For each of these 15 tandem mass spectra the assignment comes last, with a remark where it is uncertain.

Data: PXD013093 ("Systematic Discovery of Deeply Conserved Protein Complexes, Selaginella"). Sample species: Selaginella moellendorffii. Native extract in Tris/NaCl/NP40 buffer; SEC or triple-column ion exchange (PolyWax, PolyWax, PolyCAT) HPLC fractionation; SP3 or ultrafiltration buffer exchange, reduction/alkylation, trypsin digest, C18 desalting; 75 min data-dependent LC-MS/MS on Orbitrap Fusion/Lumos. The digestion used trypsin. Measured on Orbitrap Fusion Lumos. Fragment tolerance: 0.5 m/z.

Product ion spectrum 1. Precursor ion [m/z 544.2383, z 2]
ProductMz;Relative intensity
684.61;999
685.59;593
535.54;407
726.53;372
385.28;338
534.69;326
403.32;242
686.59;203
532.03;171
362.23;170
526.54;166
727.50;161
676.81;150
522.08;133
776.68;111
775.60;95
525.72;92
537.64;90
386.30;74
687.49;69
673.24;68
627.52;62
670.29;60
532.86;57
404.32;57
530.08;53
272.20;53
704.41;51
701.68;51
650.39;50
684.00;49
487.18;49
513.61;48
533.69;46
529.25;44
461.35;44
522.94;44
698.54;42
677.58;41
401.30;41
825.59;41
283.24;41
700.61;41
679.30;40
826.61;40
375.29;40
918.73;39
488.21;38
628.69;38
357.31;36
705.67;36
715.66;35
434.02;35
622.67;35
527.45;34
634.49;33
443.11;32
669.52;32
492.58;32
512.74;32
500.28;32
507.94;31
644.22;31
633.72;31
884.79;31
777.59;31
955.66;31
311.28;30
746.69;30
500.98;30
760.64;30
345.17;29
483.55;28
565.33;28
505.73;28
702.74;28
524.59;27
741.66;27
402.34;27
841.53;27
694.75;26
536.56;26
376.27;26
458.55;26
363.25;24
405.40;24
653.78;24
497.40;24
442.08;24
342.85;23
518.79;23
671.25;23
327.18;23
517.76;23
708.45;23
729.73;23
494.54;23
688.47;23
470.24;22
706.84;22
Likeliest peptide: WVDPEVDNN
Chance of being right: 25%
Next best: -
Precursor neutral mass: 1086.462 Da
Peaks accounted for: y(3) (362.23), y(3) 13C (363.25), b(3) (401.30), y(4) (461.35), precursor-H2O^2 (535.54), b(5) (627.52), b(6)-H2O (708.45), b(6) (726.53), b(6) 13C (727.50), b(7) (841.53), b(8) (955.66)

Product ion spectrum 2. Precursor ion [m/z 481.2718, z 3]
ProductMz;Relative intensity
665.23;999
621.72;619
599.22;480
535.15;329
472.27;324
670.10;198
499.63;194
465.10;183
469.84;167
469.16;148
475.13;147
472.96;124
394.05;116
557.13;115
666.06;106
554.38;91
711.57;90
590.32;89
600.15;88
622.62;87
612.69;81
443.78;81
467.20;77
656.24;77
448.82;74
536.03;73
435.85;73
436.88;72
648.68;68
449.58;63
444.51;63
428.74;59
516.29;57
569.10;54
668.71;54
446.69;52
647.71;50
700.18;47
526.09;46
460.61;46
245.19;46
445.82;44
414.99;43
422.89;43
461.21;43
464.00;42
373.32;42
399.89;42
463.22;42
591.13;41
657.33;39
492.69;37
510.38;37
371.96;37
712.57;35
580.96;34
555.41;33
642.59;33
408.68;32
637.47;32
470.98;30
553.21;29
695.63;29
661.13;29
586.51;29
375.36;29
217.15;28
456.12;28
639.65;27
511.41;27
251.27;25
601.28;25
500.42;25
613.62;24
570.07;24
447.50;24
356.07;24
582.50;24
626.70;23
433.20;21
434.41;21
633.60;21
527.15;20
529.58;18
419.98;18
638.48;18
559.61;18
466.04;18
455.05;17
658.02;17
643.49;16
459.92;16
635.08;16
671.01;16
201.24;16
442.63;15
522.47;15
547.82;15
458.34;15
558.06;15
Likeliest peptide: LSEELKRPENVK
Chance of being right: 90%
Next best: -
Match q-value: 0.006; Precursor neutral mass: 1440.794 Da
Peaks accounted for: y(11)^3 (443.78), y(4)-NH3 (472.27), b(5)-H2O (554.38), b(5)-H2O 13C (555.41), y(9)^2 (557.13), b(10)^2 (599.22), y(10)^2 (621.72), y(11)^2 (665.23)

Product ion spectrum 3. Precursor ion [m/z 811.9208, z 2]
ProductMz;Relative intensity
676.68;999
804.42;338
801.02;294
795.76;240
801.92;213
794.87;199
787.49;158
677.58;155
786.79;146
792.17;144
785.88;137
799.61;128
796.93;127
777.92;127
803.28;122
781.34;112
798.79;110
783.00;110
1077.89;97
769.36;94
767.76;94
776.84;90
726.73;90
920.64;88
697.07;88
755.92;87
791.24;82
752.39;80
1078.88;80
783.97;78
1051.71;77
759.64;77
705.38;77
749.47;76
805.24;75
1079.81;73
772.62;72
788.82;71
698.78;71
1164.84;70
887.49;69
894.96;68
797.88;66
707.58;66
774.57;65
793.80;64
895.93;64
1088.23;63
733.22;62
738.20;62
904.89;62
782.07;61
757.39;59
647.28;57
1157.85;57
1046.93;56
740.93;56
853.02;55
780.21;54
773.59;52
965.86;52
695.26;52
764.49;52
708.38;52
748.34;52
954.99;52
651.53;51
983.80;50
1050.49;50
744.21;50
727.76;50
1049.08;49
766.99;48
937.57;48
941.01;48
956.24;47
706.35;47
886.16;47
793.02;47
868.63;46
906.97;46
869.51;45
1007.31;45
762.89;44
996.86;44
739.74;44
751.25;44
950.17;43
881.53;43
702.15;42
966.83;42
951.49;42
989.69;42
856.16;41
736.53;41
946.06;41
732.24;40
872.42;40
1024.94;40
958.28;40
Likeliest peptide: not identified
Precursor neutral mass: 1621.827 Da

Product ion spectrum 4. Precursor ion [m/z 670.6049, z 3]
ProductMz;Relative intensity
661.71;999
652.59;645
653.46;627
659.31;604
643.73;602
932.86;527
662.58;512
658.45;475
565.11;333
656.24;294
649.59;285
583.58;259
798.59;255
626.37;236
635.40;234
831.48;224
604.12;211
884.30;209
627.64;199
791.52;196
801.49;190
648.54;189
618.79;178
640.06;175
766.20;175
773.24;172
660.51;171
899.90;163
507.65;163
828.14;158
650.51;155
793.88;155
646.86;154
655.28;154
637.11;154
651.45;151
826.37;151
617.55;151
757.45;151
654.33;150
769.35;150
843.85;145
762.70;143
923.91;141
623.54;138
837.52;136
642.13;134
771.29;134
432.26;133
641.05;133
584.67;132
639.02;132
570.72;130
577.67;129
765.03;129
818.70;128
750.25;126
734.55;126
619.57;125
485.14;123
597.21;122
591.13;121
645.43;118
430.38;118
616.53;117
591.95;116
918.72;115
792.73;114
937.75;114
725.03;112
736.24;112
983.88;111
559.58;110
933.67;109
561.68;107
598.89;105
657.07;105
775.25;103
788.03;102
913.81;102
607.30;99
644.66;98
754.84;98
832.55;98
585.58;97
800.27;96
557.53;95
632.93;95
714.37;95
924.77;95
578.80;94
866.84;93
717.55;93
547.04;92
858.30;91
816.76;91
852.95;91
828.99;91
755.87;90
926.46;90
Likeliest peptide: no confident match
Precursor neutral mass: 2008.793 Da

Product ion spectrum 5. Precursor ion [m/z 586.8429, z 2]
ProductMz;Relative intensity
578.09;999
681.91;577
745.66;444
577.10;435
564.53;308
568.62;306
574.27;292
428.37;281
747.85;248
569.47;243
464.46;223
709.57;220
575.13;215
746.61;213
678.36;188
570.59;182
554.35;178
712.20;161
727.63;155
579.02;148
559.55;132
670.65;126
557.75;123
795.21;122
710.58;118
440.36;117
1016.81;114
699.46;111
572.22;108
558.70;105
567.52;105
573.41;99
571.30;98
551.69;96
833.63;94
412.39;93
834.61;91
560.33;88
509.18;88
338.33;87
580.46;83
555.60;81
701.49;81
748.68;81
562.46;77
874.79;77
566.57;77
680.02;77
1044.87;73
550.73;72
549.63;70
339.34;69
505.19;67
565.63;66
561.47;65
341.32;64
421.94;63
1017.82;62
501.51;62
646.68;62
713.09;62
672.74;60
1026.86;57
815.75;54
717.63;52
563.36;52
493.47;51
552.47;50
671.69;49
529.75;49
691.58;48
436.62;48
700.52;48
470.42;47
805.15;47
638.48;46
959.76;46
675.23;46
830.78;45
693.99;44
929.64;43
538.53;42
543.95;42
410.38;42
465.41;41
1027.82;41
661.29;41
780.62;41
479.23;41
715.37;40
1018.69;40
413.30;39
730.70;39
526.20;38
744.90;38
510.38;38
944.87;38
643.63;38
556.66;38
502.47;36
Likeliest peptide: RPPLPPSPPSK
Chance of being right: 45%
Next best: -
Precursor neutral mass: 1171.671 Da
Peaks accounted for: y(4)-H2O (410.38), y(4) (428.37), b(4) (464.46), b(4) 13C (465.41), y(10)^2 (509.18), precursor-H2O^2 (578.09), y(7)-H2O (691.58), y(7) (709.57), y(7) 13C (710.58), b(7)-H2O (727.63), b(7) (745.66), b(7) 13C (746.61), y(10) (1016.81), y(10) 13C (1017.82), b(10) (1026.86), b(10) 13C (1027.82)

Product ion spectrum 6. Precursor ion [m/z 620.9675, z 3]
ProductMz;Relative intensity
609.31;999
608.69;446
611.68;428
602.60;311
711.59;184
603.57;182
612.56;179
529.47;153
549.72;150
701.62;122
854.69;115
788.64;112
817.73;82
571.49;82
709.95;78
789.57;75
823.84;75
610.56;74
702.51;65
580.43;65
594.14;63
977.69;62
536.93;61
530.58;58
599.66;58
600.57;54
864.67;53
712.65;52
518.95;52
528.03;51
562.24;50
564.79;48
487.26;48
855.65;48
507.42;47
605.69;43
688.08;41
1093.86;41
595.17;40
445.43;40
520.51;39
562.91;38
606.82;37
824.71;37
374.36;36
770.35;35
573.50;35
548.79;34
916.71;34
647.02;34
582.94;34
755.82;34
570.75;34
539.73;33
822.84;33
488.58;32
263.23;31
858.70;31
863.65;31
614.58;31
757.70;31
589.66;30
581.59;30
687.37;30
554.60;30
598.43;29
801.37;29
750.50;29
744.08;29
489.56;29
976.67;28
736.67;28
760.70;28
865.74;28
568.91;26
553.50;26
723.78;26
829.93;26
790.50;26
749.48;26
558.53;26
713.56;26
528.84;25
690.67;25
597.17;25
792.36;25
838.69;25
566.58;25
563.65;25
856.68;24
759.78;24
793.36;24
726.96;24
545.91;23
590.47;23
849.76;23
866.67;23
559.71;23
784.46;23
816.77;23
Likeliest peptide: unassigned
Precursor neutral mass: 1859.881 Da

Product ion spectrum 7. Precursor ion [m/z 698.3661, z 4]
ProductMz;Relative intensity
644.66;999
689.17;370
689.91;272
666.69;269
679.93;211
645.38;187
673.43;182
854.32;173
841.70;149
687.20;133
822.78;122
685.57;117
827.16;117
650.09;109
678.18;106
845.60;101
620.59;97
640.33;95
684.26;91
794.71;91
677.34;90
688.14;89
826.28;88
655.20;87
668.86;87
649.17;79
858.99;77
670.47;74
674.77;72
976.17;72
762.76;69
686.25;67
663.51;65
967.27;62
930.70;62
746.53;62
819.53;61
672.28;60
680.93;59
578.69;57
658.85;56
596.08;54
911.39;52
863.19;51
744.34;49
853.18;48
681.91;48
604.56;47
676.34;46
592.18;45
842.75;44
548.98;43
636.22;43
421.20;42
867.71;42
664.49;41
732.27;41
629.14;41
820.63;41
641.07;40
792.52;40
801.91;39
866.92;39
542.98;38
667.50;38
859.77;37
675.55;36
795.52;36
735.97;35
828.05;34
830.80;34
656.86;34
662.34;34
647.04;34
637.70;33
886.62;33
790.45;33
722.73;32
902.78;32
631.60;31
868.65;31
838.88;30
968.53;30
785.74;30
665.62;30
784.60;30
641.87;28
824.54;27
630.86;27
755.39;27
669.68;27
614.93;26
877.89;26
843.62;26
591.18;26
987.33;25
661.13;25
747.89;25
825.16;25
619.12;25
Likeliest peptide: ESPPPPKPTESPKPAPSPKPAPAASGDR
Chance of being right: 50%
Next best: -
Precursor neutral mass: 2789.435 Da
Peaks accounted for: y(7) (673.43), y(8) (744.34), y(17)^2 (822.78)

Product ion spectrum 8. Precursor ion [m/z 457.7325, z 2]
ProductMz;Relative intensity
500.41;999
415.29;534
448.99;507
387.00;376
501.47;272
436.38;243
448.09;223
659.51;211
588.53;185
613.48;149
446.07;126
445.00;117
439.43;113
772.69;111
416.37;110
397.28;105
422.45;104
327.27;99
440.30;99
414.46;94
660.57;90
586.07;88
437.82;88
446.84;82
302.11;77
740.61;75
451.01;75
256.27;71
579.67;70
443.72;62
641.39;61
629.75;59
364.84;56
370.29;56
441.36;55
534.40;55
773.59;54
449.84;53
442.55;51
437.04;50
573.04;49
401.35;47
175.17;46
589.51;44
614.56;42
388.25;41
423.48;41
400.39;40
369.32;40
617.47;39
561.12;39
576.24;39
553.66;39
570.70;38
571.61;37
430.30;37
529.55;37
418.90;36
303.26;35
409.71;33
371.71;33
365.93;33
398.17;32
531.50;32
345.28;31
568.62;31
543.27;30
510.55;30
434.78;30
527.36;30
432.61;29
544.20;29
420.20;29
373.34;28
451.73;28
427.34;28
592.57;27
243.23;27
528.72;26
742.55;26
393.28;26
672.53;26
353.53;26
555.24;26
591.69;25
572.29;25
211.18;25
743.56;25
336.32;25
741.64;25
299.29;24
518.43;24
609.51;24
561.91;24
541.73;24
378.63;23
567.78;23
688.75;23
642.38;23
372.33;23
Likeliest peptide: unassigned
Precursor neutral mass: 913.450 Da

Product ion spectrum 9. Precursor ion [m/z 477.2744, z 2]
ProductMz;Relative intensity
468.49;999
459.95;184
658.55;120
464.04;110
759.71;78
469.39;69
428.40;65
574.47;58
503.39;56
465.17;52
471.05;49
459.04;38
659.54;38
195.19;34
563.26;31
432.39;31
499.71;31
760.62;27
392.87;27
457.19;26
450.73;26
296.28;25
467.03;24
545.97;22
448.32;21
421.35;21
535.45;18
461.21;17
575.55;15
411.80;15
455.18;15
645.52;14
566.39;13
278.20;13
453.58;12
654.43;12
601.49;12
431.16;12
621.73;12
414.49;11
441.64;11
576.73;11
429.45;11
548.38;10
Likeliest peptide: GHTPILSTK
Chance of being right: 30%
Next best: -
Precursor neutral mass: 952.534 Da
Peaks accounted for: b(2) (195.19), b(3) (296.28), y(4) (448.32), precursor-H2O^2 (468.49), y(6) (658.55), y(6) 13C (659.54), y(7) (759.71), y(7) 13C (760.62)

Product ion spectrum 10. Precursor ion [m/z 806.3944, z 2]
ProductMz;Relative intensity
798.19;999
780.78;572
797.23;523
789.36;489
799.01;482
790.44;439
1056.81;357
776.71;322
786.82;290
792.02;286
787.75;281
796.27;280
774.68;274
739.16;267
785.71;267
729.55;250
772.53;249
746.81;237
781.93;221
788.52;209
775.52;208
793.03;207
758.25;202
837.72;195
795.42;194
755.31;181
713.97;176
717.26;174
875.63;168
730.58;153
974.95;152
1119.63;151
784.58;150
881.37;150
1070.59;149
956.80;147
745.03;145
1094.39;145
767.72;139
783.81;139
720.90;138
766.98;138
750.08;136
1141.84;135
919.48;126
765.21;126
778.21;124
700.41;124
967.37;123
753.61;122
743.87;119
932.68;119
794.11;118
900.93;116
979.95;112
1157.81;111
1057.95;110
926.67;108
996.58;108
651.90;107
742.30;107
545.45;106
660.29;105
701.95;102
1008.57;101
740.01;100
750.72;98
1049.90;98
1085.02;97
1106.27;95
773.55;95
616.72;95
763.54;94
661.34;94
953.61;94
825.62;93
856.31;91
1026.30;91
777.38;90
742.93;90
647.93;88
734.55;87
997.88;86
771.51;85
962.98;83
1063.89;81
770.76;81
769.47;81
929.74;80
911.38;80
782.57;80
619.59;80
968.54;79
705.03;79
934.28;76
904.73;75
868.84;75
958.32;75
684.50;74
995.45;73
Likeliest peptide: no confident match
Precursor neutral mass: 1610.774 Da

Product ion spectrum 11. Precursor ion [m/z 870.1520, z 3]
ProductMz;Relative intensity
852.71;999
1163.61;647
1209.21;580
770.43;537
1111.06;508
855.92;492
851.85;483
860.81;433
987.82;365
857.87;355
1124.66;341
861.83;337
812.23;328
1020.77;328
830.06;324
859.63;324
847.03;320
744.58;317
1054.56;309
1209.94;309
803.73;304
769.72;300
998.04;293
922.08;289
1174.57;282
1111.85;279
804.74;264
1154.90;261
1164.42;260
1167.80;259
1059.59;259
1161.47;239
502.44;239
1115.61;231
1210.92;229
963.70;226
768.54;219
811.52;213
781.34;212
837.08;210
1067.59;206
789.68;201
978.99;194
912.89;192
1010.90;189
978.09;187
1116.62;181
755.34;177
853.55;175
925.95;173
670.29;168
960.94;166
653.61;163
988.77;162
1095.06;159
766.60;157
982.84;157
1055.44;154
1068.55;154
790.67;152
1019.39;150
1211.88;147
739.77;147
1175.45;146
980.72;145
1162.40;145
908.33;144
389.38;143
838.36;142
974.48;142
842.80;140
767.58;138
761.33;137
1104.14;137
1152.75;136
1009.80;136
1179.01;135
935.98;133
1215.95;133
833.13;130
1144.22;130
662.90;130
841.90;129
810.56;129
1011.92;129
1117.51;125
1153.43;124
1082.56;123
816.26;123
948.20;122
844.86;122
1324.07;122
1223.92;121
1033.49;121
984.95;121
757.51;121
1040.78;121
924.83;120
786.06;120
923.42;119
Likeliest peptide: LAVPPYANVDGLIANLQDEILTIR
Chance of being right: 35%
Next best: -
Precursor neutral mass: 2607.434 Da
Peaks accounted for: y(3) (389.38), y(4) (502.44), y(6) (744.58), b(15)^2 (755.34), b(16)^2 (811.52), y(15)^2 (842.80), y(7) (859.63), y(18)^2 (984.95), y(8) (987.82), y(8) 13C (988.77), b(10) (1040.78), b(21)^2 (1111.06), b(22)^2 (1161.47), y(21)^2 (1163.61)

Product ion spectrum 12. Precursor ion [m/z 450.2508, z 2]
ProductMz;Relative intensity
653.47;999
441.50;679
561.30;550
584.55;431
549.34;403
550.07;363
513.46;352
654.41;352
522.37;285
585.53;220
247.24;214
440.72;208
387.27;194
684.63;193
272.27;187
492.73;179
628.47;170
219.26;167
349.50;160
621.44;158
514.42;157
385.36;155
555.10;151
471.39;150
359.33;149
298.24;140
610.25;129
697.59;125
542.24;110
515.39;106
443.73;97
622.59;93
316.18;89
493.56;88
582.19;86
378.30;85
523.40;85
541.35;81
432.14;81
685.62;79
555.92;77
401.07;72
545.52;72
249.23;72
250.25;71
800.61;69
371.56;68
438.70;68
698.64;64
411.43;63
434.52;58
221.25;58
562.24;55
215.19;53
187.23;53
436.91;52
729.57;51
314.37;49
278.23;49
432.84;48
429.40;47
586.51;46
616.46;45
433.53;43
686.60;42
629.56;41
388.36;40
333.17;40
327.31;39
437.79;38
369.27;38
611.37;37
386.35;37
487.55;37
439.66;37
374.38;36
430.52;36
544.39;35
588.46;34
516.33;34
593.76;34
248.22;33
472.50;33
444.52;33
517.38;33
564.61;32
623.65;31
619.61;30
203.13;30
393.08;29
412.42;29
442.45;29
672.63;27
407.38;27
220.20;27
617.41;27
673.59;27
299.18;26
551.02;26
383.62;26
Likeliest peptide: DSLAQLPR
Chance of being right: 85%
Next best: -
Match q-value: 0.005; Precursor neutral mass: 898.487 Da
Peaks accounted for: b(2) (203.13), y(2) (272.27), b(3)-H2O (298.24), b(3) (316.18), y(6)^2 (349.50), a(4) (359.33), b(4)-H2O (369.27), y(3) (385.36), y(3) 13C (386.35), b(4) (387.27), b(4) 13C (388.36), precursor-H2O^2 (441.50), y(4) (513.46), y(4) 13C (514.42), y(5) (584.55), y(5) 13C (585.53), b(6) (628.47), b(6) 13C (629.56), y(6) (697.59), y(6) 13C (698.64)

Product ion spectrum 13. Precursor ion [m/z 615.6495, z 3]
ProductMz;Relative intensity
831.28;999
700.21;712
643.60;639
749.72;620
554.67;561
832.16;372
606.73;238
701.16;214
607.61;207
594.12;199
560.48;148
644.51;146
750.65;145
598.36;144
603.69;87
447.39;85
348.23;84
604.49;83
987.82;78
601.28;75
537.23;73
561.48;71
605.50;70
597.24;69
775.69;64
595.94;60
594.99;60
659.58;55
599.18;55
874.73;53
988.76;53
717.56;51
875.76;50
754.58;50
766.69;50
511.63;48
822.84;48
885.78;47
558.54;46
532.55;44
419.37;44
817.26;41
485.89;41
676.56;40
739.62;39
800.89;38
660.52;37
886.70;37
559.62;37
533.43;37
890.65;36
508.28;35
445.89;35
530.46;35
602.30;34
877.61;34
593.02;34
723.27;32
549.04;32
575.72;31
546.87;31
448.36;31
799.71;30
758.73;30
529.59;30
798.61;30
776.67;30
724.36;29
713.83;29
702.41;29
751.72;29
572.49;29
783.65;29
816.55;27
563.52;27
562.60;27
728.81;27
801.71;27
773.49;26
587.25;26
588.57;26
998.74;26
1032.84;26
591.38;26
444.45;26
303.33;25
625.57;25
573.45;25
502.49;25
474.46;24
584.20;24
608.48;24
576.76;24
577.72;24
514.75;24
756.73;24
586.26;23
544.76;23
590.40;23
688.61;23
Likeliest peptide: ALYVLVNNAGLM(+15.99)EHER
Chance of being right: 90%
Next best: -
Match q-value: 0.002; Precursor neutral mass: 1843.927 Da
Peaks accounted for: b(3) (348.23), b(4) (447.39), b(4) 13C (448.36), y(14)^3 (554.67), b(5) (560.48), b(5) 13C (561.48), y(10)^2 (594.12), y(11)^2 (643.60), b(6) (659.58), y(12)^2 (700.21), y(13)^2 (749.72), b(7) (773.49), y(14)^2 (831.28)

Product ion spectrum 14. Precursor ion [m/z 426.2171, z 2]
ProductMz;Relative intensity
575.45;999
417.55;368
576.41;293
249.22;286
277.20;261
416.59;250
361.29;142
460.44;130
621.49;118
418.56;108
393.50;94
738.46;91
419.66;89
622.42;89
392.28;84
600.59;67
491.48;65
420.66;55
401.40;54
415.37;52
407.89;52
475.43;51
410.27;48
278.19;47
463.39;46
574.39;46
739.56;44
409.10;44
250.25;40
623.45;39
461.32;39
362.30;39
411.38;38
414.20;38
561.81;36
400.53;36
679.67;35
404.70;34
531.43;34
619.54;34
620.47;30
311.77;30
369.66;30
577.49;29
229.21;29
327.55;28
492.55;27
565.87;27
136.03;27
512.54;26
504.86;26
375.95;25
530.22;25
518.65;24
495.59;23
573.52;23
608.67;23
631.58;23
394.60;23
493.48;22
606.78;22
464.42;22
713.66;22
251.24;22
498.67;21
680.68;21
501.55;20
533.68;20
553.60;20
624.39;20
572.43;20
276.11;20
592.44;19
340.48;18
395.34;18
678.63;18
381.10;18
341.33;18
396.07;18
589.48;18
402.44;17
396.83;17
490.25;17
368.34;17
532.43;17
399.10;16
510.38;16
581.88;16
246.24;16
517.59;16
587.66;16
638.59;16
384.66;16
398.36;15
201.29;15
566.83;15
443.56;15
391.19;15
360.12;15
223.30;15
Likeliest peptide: LYDVGER
Chance of being right: 35%
Next best: -
Precursor neutral mass: 850.420 Da
Peaks accounted for: a(2) (249.22), b(2) (277.20), y(3) (361.29), y(3) 13C (362.30), b(3) (392.28), precursor-H2O^2 (417.55), y(4) (460.44), y(4) 13C (461.32), b(4) (491.48), b(4) 13C (492.55), y(5) (575.45), y(5) 13C (576.41), y(6) (738.46), y(6) 13C (739.56)

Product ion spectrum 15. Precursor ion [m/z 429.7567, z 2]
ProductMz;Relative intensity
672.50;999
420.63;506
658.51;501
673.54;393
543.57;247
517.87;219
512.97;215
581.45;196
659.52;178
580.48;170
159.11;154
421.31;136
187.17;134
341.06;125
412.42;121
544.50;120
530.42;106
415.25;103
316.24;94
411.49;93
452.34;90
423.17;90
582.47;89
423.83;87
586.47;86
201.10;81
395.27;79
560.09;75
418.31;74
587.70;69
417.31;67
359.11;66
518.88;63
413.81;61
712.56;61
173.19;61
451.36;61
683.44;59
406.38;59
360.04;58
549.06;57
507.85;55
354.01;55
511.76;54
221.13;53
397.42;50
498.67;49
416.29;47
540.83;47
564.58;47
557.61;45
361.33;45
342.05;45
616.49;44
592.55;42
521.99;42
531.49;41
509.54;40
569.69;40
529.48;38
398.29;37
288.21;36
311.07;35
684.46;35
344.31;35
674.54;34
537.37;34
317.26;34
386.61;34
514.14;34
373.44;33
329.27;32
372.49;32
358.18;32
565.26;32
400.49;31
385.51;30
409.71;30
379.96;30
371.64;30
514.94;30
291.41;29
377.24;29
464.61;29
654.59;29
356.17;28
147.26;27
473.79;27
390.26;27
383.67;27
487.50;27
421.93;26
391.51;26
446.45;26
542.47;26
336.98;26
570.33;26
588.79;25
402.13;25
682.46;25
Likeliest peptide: unidentified
Precursor neutral mass: 857.499 Da